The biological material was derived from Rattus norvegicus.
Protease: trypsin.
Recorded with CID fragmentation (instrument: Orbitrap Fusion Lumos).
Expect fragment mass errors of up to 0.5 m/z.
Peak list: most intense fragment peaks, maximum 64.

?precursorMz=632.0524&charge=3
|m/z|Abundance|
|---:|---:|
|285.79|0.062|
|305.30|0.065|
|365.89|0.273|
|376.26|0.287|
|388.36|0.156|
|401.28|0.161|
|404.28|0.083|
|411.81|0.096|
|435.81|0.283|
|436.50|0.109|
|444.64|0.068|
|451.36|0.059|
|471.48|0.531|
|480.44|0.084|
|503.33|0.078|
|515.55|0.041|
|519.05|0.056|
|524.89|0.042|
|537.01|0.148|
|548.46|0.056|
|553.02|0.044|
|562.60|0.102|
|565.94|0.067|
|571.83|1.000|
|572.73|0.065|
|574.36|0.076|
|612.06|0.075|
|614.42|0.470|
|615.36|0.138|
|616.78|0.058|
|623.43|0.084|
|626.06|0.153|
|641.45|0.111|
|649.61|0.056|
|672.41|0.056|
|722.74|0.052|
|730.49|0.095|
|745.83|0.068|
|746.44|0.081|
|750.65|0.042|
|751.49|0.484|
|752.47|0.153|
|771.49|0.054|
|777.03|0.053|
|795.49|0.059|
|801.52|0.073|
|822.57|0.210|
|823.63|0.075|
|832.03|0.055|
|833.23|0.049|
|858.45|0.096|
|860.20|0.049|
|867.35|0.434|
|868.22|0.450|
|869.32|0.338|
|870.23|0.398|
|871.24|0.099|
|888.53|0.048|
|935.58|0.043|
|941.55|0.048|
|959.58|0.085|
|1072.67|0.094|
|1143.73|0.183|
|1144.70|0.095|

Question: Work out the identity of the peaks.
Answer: b12+++ (571.83) | b8-H2O++ (471.48) | y3 (751.49) | y2 (614.42) | a1 or y3++ (376.26) | b7-H2O++ (435.81) | y4 (822.57) | b10 (1143.73) | b6++ (401.28) | y3 isotope (752.47) | parent-H2O+++ (626.06) | b9++ (537.01) | y2 isotope (615.36) | y4++ (411.81) | b5 (730.49) | b10 isotope (1144.70) | b9 (1072.67) | b8 (959.58) | b8++ (480.44) | y9-H2O++ (623.43) | b1 (404.28) | b2 (503.33) | y4 isotope (823.63) | b6 (801.52) | b7 (888.53) | y5 (935.58)

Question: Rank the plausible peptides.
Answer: [+304.2071]-VVAGVASALAHK[+304.2071]Y, 99%

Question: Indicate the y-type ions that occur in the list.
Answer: y2, y3, y4 and y5.

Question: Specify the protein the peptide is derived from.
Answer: Hemoglobin subunit beta-2 (P11517), residues 134 to 146; it is shared, with other genes numbering 4.

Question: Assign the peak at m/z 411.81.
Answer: At m/z 411.81: y4++, corresponding to the last 4 residues (AHKY), charge 2+.